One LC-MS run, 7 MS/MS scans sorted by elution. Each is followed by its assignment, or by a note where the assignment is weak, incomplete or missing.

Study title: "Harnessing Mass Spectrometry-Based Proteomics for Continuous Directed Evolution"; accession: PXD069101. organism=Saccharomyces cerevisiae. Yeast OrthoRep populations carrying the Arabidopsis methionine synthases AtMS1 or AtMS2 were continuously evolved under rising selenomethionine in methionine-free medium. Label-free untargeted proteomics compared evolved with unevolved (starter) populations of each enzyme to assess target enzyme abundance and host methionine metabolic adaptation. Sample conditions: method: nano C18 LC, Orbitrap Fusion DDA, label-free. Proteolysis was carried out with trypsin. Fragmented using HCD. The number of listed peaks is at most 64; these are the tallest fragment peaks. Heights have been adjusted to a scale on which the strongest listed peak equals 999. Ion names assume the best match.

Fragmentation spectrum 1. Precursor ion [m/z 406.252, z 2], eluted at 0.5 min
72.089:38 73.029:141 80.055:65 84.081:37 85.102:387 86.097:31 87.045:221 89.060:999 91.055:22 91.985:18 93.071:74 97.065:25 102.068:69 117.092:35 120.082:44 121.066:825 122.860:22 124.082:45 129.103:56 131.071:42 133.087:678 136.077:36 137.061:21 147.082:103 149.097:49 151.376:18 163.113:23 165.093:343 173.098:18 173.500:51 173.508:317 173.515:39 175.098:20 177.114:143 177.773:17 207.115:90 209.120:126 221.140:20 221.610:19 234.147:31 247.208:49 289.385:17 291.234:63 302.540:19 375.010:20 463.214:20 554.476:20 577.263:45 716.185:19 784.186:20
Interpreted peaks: nothing assigned
Match: no confident match

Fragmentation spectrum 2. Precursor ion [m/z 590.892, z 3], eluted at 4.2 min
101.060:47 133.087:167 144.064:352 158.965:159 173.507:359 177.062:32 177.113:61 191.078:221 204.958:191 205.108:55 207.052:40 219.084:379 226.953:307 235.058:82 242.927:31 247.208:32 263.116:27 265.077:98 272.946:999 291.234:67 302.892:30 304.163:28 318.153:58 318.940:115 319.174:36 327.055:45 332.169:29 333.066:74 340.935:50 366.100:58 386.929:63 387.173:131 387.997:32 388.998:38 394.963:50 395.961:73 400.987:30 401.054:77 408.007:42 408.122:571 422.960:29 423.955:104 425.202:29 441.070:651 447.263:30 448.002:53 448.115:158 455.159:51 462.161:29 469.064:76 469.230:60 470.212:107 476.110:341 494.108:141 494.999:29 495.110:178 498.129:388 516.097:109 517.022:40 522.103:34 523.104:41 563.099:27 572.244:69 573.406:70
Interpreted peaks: nothing assigned
Match: no peptide assigned

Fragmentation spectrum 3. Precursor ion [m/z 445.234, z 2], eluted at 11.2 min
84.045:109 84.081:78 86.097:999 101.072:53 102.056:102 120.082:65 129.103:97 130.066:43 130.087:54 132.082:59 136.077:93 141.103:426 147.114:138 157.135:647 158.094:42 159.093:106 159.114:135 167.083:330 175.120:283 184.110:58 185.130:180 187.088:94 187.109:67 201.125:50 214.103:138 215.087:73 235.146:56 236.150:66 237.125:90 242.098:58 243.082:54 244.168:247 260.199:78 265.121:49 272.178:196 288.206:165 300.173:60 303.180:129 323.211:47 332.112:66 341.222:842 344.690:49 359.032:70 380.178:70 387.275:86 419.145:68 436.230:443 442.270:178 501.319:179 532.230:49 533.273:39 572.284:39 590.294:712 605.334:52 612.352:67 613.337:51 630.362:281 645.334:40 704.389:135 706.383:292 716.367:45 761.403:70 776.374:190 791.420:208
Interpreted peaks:
86.097,immonium L/I
436.230,precursor-H2O++
175.120,y1
630.362,y5
501.319,y4
288.206,y2
84.045,immonium E-H2O
102.056,immonium E
387.275,y3
761.403,y6
612.352,y5-H2O
242.098,b2-H2O
243.082,b2-NH3
101.072,a1
613.337,y5-NH3
158.094,y1-NH3
Match: QMENVLR (90%)
Calculated monoisotopic mass: 888.4487 Da
Likely also present: ALTYTPPK, charge 2, m/z 445.76; its peaks: y1 147.114, b2 185.130, y2 244.168, y3 341.222, y4 442.270, y5 605.334, y6 706.383

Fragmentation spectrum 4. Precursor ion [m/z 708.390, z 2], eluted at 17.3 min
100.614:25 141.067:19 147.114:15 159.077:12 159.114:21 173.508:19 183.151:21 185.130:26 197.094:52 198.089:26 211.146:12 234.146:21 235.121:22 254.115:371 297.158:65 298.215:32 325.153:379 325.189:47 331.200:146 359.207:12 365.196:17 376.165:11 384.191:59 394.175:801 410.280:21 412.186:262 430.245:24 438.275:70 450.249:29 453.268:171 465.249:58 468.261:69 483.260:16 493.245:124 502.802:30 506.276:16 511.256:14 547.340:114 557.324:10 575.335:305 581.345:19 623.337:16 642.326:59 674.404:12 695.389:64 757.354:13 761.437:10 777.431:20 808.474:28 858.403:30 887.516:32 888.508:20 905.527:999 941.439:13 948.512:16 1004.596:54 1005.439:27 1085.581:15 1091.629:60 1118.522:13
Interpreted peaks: nothing assigned
Match: unidentified

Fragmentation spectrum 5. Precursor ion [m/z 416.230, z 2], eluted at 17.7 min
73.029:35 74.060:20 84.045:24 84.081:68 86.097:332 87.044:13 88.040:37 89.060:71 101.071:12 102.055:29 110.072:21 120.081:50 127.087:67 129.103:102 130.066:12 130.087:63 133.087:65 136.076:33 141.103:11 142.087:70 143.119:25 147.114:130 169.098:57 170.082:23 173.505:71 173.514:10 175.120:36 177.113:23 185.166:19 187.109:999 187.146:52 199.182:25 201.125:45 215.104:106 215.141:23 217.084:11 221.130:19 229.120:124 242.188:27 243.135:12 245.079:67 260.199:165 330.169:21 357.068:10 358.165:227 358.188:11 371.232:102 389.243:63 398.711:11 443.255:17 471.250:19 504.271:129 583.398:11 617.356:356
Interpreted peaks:
187.109,a2
617.356,y5
86.097,immonium L/I
358.165,internal LDE
260.199,y2
147.114,y1
504.271,y4
229.120,internal LD
215.104,b2
129.103,y1-H2O
371.232,y3-H2O
84.081,immonium K-NH3
245.079,internal DE
130.087,y1-NH3
389.243,y3
201.125,internal LD-CO
88.040,a1
102.055,immonium E
242.188,y2-H2O
84.045,immonium E-H2O
215.141,internal EL-CO
471.250,internal LDEL
243.135,internal EL
217.084,internal DE-CO
Match: DVLDELK (85%)
Calculated monoisotopic mass: 830.4385 Da | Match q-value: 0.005

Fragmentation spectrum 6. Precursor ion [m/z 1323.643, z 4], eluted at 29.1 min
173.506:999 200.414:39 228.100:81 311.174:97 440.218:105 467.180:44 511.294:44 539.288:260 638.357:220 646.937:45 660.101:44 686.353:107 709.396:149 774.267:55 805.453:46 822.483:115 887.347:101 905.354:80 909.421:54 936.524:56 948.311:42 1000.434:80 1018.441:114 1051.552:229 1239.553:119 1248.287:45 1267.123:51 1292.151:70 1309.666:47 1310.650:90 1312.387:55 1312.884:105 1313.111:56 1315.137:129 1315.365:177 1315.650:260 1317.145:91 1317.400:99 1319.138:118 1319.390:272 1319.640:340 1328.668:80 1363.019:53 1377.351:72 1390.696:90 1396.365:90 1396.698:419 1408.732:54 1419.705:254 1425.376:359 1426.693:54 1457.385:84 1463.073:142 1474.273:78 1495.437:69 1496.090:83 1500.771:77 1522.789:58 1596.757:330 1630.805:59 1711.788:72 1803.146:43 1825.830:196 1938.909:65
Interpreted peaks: nothing assigned
Match: none found

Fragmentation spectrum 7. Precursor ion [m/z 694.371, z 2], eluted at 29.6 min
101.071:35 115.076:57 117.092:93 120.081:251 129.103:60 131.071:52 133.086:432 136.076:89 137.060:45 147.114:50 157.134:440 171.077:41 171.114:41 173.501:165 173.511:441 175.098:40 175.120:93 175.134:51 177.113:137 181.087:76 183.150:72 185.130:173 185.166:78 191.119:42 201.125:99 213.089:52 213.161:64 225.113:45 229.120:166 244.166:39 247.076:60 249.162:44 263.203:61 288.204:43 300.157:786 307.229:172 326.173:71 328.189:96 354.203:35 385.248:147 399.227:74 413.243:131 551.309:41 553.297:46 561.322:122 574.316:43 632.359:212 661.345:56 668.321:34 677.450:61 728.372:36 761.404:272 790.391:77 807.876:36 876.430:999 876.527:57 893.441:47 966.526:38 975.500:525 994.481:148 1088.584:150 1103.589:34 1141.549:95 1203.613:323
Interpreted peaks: nothing assigned
Match: no confident match